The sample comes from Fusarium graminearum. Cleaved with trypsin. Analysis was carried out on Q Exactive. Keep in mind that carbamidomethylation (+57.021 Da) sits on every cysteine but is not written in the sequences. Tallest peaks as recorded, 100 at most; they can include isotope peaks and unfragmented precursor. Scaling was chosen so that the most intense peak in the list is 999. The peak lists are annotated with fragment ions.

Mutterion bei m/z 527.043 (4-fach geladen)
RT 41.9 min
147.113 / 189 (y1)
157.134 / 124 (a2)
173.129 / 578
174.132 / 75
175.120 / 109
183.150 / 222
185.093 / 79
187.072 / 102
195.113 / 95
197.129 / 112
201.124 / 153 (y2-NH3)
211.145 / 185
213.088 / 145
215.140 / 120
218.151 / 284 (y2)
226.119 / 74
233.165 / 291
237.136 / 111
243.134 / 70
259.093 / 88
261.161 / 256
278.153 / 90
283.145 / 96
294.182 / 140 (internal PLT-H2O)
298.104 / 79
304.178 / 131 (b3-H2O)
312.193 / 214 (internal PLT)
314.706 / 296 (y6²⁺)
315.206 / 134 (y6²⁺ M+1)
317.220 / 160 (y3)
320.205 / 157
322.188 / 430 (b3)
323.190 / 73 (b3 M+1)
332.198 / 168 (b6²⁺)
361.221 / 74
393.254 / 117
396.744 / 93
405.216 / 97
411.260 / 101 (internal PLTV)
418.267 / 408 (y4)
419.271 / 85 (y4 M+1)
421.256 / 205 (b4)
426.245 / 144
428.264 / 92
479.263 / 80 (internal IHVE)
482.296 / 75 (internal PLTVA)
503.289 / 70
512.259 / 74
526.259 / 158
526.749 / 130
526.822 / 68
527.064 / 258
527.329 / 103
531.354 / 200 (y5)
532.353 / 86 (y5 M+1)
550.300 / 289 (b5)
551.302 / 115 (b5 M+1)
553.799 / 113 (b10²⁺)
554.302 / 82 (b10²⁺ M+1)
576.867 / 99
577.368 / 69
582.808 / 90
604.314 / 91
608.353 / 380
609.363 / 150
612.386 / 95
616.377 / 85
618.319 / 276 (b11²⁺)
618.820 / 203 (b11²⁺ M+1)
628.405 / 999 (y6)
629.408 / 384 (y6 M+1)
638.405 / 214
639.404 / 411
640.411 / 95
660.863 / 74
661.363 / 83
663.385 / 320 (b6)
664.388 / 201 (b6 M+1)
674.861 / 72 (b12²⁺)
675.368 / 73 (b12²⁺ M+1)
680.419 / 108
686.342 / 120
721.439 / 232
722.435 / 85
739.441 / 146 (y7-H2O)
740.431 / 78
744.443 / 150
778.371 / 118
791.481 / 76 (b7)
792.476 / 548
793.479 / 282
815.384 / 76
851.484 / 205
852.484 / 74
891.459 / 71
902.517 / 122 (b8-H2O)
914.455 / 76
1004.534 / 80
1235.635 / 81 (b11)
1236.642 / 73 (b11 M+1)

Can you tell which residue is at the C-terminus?
K = lysine.

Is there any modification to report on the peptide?
No reportable modification.

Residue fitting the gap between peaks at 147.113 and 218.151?
A residue mass of 71.037, that of alanine (A), matches the observed gap of 71.038.

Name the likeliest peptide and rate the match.
AIHVELKEGEEIEPLTVAK
Estimated confidence: confident

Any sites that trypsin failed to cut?
Count: 1. Location: after K7.

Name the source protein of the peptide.
Probable electron transfer flavoprotein subunit beta (MDCFG202_LOCUS369321, A0A9N8WVR3, Gibberella zeae), residues 553 to 571 (other genes whose proteins hold it: 1).

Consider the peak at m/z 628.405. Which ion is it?
The peak at m/z 628.405 is the ion y6, which here means the last 6 residues (PLTVAK), charge 1+.